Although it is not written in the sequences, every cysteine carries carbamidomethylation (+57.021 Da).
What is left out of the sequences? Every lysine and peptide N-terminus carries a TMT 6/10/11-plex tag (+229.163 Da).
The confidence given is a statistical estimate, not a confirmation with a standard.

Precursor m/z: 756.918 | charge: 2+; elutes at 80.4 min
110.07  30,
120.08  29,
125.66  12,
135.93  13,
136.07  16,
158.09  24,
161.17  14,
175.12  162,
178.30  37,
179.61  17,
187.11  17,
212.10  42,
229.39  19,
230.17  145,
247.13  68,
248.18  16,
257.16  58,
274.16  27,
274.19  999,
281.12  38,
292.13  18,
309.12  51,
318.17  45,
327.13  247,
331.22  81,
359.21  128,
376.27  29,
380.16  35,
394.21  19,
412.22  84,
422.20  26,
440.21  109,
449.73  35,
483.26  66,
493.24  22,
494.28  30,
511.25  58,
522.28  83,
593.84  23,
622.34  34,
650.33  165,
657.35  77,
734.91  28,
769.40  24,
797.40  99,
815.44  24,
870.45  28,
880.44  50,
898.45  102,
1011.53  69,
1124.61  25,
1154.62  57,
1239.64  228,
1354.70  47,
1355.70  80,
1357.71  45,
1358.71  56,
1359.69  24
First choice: EYQFTILDVR, 99%
Modifications: only the fixed ones
Chemical formula: C67[13C]4H110N15[15N]O20
Calculated mass: 1511.8187 Da
Cleavages seen: 9 of 9
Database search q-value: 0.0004
Fragment matches: y1+ = 175.12, y2+ = 274.19, y9+ = 1154.62, b1+ = 359.21, b2+ = 522.28, b3+ = 650.33, b4+ = 797.40, b5+ = 898.45, b6+ = 1011.53, b7+ = 1124.61, b8+ = 1239.64, y1-NH3+ = 158.09, y2-NH3+ = 257.16, b5-H2O+ = 880.44, a1+ = 331.22, a2+ = 494.28, a3+ = 622.34, a5+ = 870.45, YQ internal = 292.13, imm(F) = 120.08, imm(Y) = 136.07, tag ion = 230.17

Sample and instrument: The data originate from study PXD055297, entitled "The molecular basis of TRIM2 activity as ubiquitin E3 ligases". Species in the dataset: Homo sapiens and Mus musculus. Conditions of this sample: method: TMT isobaric labelling, high pH reversed-phase fractionation, nanoLC-MS/MS DDA; fraction: fraction 11. Cleavage enzyme: trypsin. Ion dissociation was performed by HCD.